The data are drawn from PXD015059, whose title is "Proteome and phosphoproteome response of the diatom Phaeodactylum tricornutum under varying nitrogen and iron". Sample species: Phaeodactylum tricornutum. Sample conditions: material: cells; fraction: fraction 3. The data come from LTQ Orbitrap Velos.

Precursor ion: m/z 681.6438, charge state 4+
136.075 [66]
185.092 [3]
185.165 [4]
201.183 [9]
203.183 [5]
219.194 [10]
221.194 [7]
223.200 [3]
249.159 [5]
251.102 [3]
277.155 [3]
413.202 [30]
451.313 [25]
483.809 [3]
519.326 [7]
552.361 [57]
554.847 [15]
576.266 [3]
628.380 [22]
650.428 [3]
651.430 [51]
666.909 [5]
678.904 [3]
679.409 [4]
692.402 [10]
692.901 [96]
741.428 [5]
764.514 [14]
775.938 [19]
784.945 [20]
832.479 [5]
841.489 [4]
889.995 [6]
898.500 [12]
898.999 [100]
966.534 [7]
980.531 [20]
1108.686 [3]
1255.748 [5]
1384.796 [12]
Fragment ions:
451.313	y1 +K(+304.21)
552.361	y2 +T
651.430	y3 +V
764.514	y4 +I
483.809	b3^2 +(+304.21)-K(+304.21)TQ
519.326	b4^2 +A
1108.686	b5 +A
554.847	b5^2
1255.748	b6 +F
628.380	b6^2
1384.796	b7 +E
692.901	b7^2
741.428	b8^2 +P
784.945	b9^2 +S
841.489	b10^2 +L
898.999	b11^2 +D
980.531	b12^2 +Y
775.938	b9-H2O^2
832.479	b10-H2O^2
889.995	b11-H2O^2
185.092	internal PS
249.159	internal YI-CO
277.155	internal YI
413.202	internal PSLD
576.266	internal PSLDY
136.075	immonium Y
Shortlist:
1) (+304.21)-K(+304.21)TQAAFEPSLDYIVTK(+304.21): 0.99
Modifications: an iTRAQ 8-plex tag on the N-terminus, an iTRAQ 8-plex tag on K1 and an iTRAQ 8-plex tag on K16 | Precursor mass error: -7.8 ppm | Matched intensity: 88% | Backbone bonds with an ion: 13 of 15 | Residues the ladder does not order: K1-Q3